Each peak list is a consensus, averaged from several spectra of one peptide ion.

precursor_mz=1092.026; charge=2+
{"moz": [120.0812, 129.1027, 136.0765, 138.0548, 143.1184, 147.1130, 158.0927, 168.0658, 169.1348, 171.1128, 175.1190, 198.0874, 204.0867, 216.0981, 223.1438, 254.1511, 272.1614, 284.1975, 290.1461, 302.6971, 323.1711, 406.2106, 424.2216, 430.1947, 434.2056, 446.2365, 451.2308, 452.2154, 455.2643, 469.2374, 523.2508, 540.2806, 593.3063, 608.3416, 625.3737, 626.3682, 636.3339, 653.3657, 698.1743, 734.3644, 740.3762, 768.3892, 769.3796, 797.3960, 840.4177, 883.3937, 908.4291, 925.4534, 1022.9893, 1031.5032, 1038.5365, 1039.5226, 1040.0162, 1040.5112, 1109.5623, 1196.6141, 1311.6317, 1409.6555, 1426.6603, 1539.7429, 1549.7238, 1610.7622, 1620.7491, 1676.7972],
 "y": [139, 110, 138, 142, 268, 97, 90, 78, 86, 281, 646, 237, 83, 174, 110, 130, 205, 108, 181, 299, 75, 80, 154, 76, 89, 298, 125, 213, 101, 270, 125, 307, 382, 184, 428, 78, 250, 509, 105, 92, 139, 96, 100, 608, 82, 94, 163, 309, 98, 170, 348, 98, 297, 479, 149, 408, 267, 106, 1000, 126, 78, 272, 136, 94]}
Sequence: GLT[+56.0262]NMALDDSALQGFFGVDR
Match confidence: near certain, 99%
Mods: propionylation on T3
Molecular formula: C95H147N25O32S
Calculated monoisotopic mass: 2182.0365 Da
Identified fragments: 1426.6603 = y13; 175.1190 = y1; 797.3960 = y7; 1196.6141 = y11; 593.3063 = y5; 1038.5365 = y9; 925.4534 = y8; 446.2365 = y4; 171.1128 = b2; 143.1184 = a2; 1311.6317 = y12; 272.1614 = int. SAL; 290.1461 = y2; 908.4291 = y8-17; 424.2216 = b4-18; 740.3762 = y6; 120.0812 = imm(F); 254.1511 = int. SAL-18; 1539.7429 = y14; 451.2308 = int. FFGV; 1039.5226 = y9 iso1; 158.0927 = y1-17

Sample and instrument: Sample: Escherichia coli. Fragmentation by HCD.